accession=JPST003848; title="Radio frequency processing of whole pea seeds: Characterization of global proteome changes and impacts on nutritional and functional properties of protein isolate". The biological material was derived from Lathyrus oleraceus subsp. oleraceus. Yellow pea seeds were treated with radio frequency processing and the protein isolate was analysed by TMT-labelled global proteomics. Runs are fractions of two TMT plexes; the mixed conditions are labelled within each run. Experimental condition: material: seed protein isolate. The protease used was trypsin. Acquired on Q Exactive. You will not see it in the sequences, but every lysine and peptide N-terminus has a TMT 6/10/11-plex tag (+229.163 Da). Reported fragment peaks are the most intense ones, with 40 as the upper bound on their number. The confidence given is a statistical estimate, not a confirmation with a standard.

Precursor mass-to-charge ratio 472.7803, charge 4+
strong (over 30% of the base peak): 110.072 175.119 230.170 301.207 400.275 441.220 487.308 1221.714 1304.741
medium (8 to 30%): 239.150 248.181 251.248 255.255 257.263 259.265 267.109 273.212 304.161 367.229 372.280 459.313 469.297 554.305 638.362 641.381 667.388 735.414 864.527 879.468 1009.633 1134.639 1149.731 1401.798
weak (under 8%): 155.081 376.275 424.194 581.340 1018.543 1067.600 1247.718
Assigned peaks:
y1 175.119
y2 304.161
y3 441.220
y4 554.305
y5 667.388
y7 879.468
y9 1134.639
y10 1247.718
y11 1304.741
y12 1401.798
b1 301.207
b2 400.275
b3 487.308
b5 641.381
b8 1009.633
b10 1221.714
y3-NH3 424.194
y8-NH3 1018.543
b3-H2O 469.297
a1 273.212
a2 372.280
a3 459.313
internal-PG 155.081
internal-HE 267.109
H immonium 110.072
cleaved tag 230.170
Best match: AVSPGLVRPDLLHER
ID confidence: 0.99
Matched intensity: 78%
Bonds covered: 12 of 14
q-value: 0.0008
Protein match: Oil body-associated protein 2A (KIW84_015179, A0A9D5BQ22)
Taxon: Pisum sativum
Measured neutral mass: 1887.092 Da
Residues whose order the peaks leave open: V7-R8, P9-D10